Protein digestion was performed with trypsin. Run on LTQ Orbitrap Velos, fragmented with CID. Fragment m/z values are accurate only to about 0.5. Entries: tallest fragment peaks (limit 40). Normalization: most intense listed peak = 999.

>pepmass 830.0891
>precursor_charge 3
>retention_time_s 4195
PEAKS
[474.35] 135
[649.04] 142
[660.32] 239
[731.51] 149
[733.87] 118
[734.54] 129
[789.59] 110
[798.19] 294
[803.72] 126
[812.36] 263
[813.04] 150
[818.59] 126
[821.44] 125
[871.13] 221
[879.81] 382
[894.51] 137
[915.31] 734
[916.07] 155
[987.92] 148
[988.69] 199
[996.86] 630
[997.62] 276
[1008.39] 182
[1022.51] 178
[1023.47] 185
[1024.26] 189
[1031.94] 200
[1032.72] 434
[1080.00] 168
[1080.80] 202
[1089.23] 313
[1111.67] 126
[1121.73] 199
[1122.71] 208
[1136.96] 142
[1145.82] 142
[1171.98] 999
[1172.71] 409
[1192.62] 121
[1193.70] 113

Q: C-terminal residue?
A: Lysine [K].

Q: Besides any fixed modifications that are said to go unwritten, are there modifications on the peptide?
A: Yes, report oxidation on M16.

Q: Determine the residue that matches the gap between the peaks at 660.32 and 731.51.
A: With a residue mass of 71.04, alanine (A) matches the gap of 71.19.

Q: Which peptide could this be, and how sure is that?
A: AQLLAYAYQGLNANNM[Oxidation]VYDLVK
Confidence: 0.99

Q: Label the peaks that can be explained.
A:
474.35	y4
649.04	y11^2
660.32	b6
731.51	b7
733.87	y13^2
798.19	y14^2
803.72	b15^2
879.81	y15^2
894.51	b8
915.31	y16^2
996.86	y17^2
1008.39	b18^2
1022.51	b9
1031.94	y18^2
1111.67	y9
1171.98	b21^2
1192.62	b11
1193.70	b11+i

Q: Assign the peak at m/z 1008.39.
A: Ion b18^2 is the peak at m/z 1008.39: the first 18 residues (AQLLAYAYQGLNANNMVY), charge 2+.

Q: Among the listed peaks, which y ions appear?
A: y4, y9, y11, y13, y14, y15, y16, y17 and y18.